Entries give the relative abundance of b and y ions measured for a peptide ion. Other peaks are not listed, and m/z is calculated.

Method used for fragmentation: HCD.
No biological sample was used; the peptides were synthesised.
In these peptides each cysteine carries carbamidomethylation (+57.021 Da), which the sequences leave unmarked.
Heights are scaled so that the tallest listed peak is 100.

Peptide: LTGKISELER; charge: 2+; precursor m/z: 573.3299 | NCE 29
picco 175.119 int. 14 = y1; picco 215.139 int. 16 = b2; picco 304.162 int. 4 = y2; picco 400.255 int. 17 = b4; picco 417.246 int. 10 = y3;
picco 437.753 int. 17 = y7²⁺; picco 466.264 int. 66 = y8²⁺; picco 513.340 int. 18 = b5; picco 516.788 int. 89 = y9²⁺; picco 546.288 int. 9 = y4;
picco 600.372 int. 3 = b6; picco 633.320 int. 90 = y5; picco 729.414 int. 4 = b7; picco 746.404 int. 100 = y6; picco 874.499 int. 9 = y7;
picco 931.521 int. 59 = y8; picco 971.541 int. 3 = b9; picco 1032.568 int. 10 = y9

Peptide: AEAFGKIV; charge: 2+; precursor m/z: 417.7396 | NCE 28
picco 118.086 int. 11 = y1; picco 201.087 int. 100 = b2; picco 231.170 int. 6 = y2; picco 272.124 int. 21 = b3; picco 282.181 int. 7 = y5²⁺;
picco 317.700 int. 2 = y6²⁺; picco 359.200 int. 2 = b7²⁺; picco 359.265 int. 8 = y3; picco 416.287 int. 32 = y4; picco 419.193 int. 2 = b4;
picco 476.214 int. 2 = b5; picco 563.355 int. 22 = y5; picco 604.309 int. 4 = b6; picco 634.392 int. 42 = y6; picco 717.393 int. 7 = b7;
picco 763.435 int. 3 = y7

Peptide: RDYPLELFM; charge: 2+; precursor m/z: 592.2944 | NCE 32
picco 150.058 int. 18 = y1; picco 266.629 int. 6 = b4²⁺; picco 272.135 int. 2 = b2; picco 297.127 int. 29 = y2; picco 323.171 int. 2 = b5²⁺;
picco 387.693 int. 5 = b6²⁺; picco 410.211 int. 1 = y3; picco 435.199 int. 7 = b3; picco 444.235 int. 1 = b7²⁺; picco 532.251 int. 1 = b4;
picco 645.336 int. 15 = b5; picco 774.378 int. 100 = b6; picco 887.462 int. 75 = b7; picco 1034.531 int. 15 = b8

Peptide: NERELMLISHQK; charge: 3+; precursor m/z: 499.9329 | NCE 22
picco 147.113 int. 1 = y1; picco 250.135 int. 1 = y4²⁺; picco 275.171 int. 1 = y2; picco 306.677 int. 1 = y5²⁺; picco 321.664 int. 1 = b5²⁺;
picco 363.219 int. 2 = y6²⁺; picco 387.184 int. 1 = b6²⁺; picco 412.230 int. 1 = y3; picco 428.739 int. 1 = y7²⁺; picco 443.726 int. 2 = b7²⁺;
picco 485.281 int. 1 = y8²⁺; picco 499.262 int. 13 = y4; picco 500.268 int. 100 = b8²⁺; picco 529.237 int. 1 = b4; picco 543.784 int. 1 = b9²⁺;
picco 612.346 int. 5 = y5; picco 627.853 int. 1 = y10²⁺; picco 642.321 int. 3 = b5; picco 676.343 int. 1 = b11²⁺; picco 692.374 int. 1 = y11²⁺;
picco 725.430 int. 3 = y6; picco 773.361 int. 4 = b6; picco 856.471 int. 1 = y7; picco 886.445 int. 3 = b7

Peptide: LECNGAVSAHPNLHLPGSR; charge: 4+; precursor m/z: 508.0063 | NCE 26
picco 175.119 int. 1 = y1; picco 208.616 int. 19 = y4²⁺; picco 243.134 int. 52 = b2; picco 265.158 int. 4 = y5²⁺; picco 319.172 int. 3 = y3;
picco 333.688 int. 1 = y6²⁺; picco 376.540 int. 1 = y10³⁺; picco 400.220 int. 1 = y11³⁺; picco 416.225 int. 93 = y4; picco 429.230 int. 7 = y12³⁺;
picco 462.253 int. 10 = y13³⁺; picco 485.932 int. 4 = y14³⁺; picco 495.778 int. 31 = y9²⁺; picco 500.905 int. 23 = b14³⁺; picco 504.939 int. 15 = y15³⁺;
picco 529.309 int. 12 = y5; picco 538.600 int. 8 = b15³⁺; picco 542.953 int. 12 = y16³⁺; picco 564.307 int. 14 = y10²⁺; picco 574.229 int. 3 = b5;
picco 596.297 int. 100 = y17³⁺; picco 599.826 int. 10 = y11²⁺; picco 639.311 int. 16 = y18³⁺; picco 643.342 int. 69 = y12²⁺; picco 645.266 int. 4 = b6;
picco 666.368 int. 4 = y6; picco 682.325 int. 8 = b13²⁺; picco 692.876 int. 51 = y13²⁺; picco 728.394 int. 15 = y14²⁺; picco 750.854 int. 24 = b14²⁺;
picco 756.905 int. 44 = y15²⁺; picco 807.396 int. 1 = b15²⁺; picco 813.927 int. 19 = y16²⁺; picco 990.548 int. 12 = y9

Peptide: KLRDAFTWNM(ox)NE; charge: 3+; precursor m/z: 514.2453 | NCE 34
picco 148.060 int. 100 = y1; picco 242.186 int. 4 = b2; picco 257.161 int. 4 = b4²⁺; picco 262.103 int. 10 = y2; picco 292.679 int. 3 = b5²⁺;
picco 366.214 int. 9 = b6²⁺; picco 416.737 int. 18 = b7²⁺; picco 509.777 int. 13 = b8²⁺; picco 513.314 int. 5 = b4; picco 566.799 int. 39 = b9²⁺;
picco 584.352 int. 6 = b5; picco 640.316 int. 8 = b10²⁺; picco 731.420 int. 11 = b6; picco 832.468 int. 8 = b7; picco 1018.547 int. 3 = b8;
picco 1132.590 int. 3 = b9

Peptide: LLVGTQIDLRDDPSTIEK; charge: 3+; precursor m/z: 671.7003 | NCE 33
picco 147.113 int. 41 = y1; picco 227.175 int. 99 = b2; picco 276.155 int. 25 = y2; picco 389.239 int. 11 = y3; picco 490.287 int. 6 = y4;
picco 587.309 int. 20 = y10²⁺; picco 644.823 int. 9 = y11²⁺; picco 674.372 int. 81 = y6; picco 701.365 int. 11 = y12²⁺; picco 765.394 int. 12 = y13²⁺;
picco 789.399 int. 19 = y7; picco 815.918 int. 15 = y14²⁺; picco 844.429 int. 96 = y15²⁺; picco 893.963 int. 100 = y16²⁺; picco 1173.611 int. 7 = y10

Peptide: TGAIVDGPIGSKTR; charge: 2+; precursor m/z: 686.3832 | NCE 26
picco 159.076 int. 7 = b2; picco 175.119 int. 3 = y1; picco 230.114 int. 51 = b3; picco 276.167 int. 3 = y2; picco 343.198 int. 48 = b4;
picco 379.730 int. 1 = y7²⁺; picco 404.262 int. 2 = y3; picco 408.240 int. 7 = y8²⁺; picco 442.266 int. 20 = b5; picco 465.754 int. 6 = y9²⁺;
picco 491.294 int. 3 = y4; picco 515.288 int. 23 = y10²⁺; picco 548.315 int. 13 = y5; picco 557.293 int. 29 = b6; picco 571.830 int. 27 = y11²⁺;
picco 607.349 int. 19 = y12²⁺; picco 614.314 int. 3 = b7; picco 635.859 int. 6 = y13²⁺; picco 661.399 int. 2 = y6; picco 758.452 int. 25 = y7;
picco 815.473 int. 95 = y8; picco 824.451 int. 3 = b9; picco 930.500 int. 100 = y9; picco 968.505 int. 1 = b11; picco 1029.569 int. 74 = y10;
picco 1096.600 int. 1 = b12; picco 1142.653 int. 6 = y11; picco 1197.647 int. 1 = b13

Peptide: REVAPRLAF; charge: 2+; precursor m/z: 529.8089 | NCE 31
picco 166.086 int. 100 = y1; picco 237.123 int. 43 = y2; picco 286.151 int. 15 = b2; picco 355.209 int. 87 = b6²⁺; picco 411.751 int. 21 = b7²⁺;
picco 447.269 int. 51 = b8²⁺; picco 603.361 int. 25 = y5; picco 674.398 int. 29 = y6; picco 773.467 int. 66 = y7; picco 902.509 int. 79 = y8

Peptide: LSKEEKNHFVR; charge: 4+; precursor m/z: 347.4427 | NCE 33
picco 175.119 int. 63 = y1; picco 274.187 int. 43 = y2; picco 279.661 int. 23 = y4²⁺; picco 336.682 int. 8 = y5²⁺; picco 396.216 int. 5 = y9³⁺;
picco 400.730 int. 17 = y6²⁺; picco 421.256 int. 100 = y3; picco 425.226 int. 10 = y10³⁺; picco 465.251 int. 10 = y7²⁺; picco 529.773 int. 22 = y8²⁺;
picco 558.315 int. 71 = y4; picco 593.820 int. 7 = y9²⁺; picco 672.358 int. 51 = y5; picco 800.453 int. 17 = y6; picco 929.495 int. 4 = y7;
picco 1058.538 int. 3 = y8

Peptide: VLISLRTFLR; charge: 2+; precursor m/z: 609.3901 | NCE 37
picco 175.119 int. 100 = y1; picco 213.160 int. 93 = b2; picco 288.203 int. 7 = y2; picco 326.244 int. 5 = b3; picco 346.714 int. 4 = y5²⁺;
picco 403.256 int. 8 = y6²⁺; picco 413.276 int. 5 = b4; picco 435.271 int. 7 = y3; picco 446.772 int. 10 = y7²⁺; picco 503.314 int. 16 = y8²⁺;
picco 536.319 int. 24 = y4; picco 559.856 int. 21 = y9²⁺; picco 682.461 int. 9 = b6; picco 692.420 int. 3 = y5; picco 783.509 int. 4 = b7;
picco 805.504 int. 2 = y6; picco 892.536 int. 10 = y7; picco 930.577 int. 17 = b8; picco 1005.620 int. 9 = y8; picco 1043.661 int. 27 = b9

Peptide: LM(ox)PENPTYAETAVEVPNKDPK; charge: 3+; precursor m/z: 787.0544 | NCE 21
picco 147.113 int. 1 = y1; picco 180.100 int. 41 = y3²⁺; picco 244.166 int. 24 = y2; picco 261.127 int. 48 = b2; picco 359.193 int. 1 = y3;
picco 487.222 int. 1 = b4; picco 599.327 int. 1 = y11²⁺; picco 601.265 int. 2 = b5; picco 698.383 int. 3 = y6; picco 797.452 int. 1 = y7;
picco 879.949 int. 6 = y16²⁺; picco 926.494 int. 1 = y8; picco 936.971 int. 4 = y17²⁺; picco 962.429 int. 1 = b8; picco 1001.492 int. 1 = y18²⁺;
picco 1025.563 int. 1 = y9; picco 1050.018 int. 100 = y19²⁺; picco 1058.499 int. 5 = b19²⁺; picco 1197.647 int. 1 = y11; picco 1397.727 int. 1 = y13

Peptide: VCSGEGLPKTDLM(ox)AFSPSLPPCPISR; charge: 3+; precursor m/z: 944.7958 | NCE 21
picco 175.119 int. 3 = y1; picco 260.106 int. 9 = b2; picco 262.151 int. 2 = y2; picco 347.138 int. 2 = b3; picco 365.189 int. 1 = y6²⁺;
picco 413.716 int. 59 = y7²⁺; picco 470.258 int. 2 = y8²⁺; picco 472.288 int. 6 = y4; picco 533.202 int. 3 = b5; picco 562.300 int. 38 = y10²⁺;
picco 605.816 int. 7 = y11²⁺; picco 702.828 int. 5 = b13²⁺; picco 703.308 int. 17 = b7; picco 729.371 int. 6 = y6; picco 738.347 int. 9 = b14²⁺;
picco 811.881 int. 10 = b15²⁺; picco 826.424 int. 100 = y7; picco 855.397 int. 28 = b16²⁺; picco 903.924 int. 2 = b17²⁺; picco 947.440 int. 7 = b18²⁺;
picco 1003.982 int. 12 = b19²⁺; picco 1026.540 int. 5 = y9; picco 1065.540 int. 9 = y19²⁺; picco 1123.593 int. 44 = y10; picco 1144.530 int. 2 = b11;
picco 1150.593 int. 3 = y21²⁺; picco 1210.625 int. 16 = y11; picco 1257.614 int. 2 = b12; picco 1287.141 int. 7 = y24²⁺; picco 1357.693 int. 3 = y12;
picco 1428.730 int. 2 = y13; picco 1475.687 int. 2 = b14; picco 1622.755 int. 3 = b15; picco 1709.787 int. 6 = b16